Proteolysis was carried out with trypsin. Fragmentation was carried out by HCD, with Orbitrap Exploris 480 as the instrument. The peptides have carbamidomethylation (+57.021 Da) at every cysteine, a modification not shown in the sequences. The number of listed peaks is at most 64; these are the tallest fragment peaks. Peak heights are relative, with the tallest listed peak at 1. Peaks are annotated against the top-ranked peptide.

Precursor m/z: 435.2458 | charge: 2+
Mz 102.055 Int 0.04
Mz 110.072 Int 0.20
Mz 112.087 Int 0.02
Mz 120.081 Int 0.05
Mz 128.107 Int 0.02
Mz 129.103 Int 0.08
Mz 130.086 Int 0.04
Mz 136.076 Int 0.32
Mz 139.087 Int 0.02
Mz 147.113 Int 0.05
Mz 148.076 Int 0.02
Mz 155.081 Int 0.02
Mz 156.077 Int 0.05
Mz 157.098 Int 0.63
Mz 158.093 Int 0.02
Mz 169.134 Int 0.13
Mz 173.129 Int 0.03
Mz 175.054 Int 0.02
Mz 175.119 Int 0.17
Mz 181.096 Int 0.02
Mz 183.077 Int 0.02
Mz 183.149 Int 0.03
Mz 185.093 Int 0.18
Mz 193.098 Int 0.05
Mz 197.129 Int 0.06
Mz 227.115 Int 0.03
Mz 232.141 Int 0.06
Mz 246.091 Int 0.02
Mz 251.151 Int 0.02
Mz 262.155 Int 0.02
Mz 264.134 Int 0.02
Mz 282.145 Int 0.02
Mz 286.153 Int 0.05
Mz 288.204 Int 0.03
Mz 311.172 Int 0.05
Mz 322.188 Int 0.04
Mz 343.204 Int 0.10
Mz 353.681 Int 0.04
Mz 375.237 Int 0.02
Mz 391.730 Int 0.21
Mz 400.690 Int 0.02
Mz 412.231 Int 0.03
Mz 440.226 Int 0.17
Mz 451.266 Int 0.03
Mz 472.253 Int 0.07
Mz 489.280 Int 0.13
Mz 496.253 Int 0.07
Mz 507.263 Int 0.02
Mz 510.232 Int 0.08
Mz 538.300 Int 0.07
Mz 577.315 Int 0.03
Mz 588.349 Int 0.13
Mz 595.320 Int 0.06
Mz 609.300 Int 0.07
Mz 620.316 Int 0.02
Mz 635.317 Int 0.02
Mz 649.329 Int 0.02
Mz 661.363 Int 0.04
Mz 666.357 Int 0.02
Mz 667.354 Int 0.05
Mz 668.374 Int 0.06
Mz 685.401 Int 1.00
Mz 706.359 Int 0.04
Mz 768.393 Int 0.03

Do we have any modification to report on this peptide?
No, there is none to report.

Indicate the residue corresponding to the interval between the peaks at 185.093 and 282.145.
The separation is 97.052, consistent with proline (P) at residue mass 97.053.

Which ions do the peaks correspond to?
y1 +R 175.119
y2 +S 262.155
y3 +L 375.237
y4 +N 489.280
y5 +V 588.349
y6 +P 685.401
y6(2+) 343.204
y7(2+) +P 391.730
b2 +SP 185.093
b3 +P 282.145
y1-17 158.093
y4-17 472.253
y6-17 668.374
b3-18 264.134
a2 157.098
PV-28 internal 169.134
PV internal 197.129
PVN internal 311.172
Imm-R-17 112.087

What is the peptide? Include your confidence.
SPPVNLSR
Confidence: 99%